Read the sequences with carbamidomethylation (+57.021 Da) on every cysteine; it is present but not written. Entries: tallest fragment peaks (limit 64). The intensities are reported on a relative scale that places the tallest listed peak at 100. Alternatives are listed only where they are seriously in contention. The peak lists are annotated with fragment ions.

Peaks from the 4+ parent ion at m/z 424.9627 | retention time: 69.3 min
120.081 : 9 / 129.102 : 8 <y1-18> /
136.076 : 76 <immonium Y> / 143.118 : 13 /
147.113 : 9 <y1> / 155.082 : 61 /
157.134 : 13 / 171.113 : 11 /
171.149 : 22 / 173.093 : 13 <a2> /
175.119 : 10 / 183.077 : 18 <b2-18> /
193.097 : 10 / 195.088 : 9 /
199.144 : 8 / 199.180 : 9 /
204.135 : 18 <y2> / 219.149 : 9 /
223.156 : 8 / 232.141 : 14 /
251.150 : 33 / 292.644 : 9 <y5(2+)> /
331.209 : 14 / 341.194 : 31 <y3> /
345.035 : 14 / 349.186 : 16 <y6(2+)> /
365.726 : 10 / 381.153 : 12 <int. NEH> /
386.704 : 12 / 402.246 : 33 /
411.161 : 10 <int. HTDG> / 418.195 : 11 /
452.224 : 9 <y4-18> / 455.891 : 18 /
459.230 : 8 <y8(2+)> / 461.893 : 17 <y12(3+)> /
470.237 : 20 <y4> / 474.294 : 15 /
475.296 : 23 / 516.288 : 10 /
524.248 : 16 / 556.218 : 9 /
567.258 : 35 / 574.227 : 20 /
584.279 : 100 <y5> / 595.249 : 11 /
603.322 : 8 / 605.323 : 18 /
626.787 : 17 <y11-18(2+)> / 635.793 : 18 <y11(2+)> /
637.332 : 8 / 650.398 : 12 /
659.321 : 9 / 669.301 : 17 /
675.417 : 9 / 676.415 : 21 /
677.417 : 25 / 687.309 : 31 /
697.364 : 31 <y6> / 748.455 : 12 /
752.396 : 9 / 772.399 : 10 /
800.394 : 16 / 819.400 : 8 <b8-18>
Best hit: EALLHTDGYINEHGK (0.99)
Chemical formula: C74H113N21O25 | Mass error: +0.0 ppm | Bond coverage: 9 of 14 | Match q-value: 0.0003 | Protein match: 5'-3' exoribonuclease 1 (XRN1, P22147) | Location: 315-329 | Protein's organism: Saccharomyces cerevisiae | Residues whose order the peaks leave open: E1-L3, H5-D7, G8-Y9

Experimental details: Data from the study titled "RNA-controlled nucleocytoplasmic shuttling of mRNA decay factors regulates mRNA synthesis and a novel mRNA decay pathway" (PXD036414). The biological material was derived from Saccharomyces cerevisiae. The sample was digested using trypsin. Peptides were fragmented with HCD and the spectra were recorded on Q Exactive.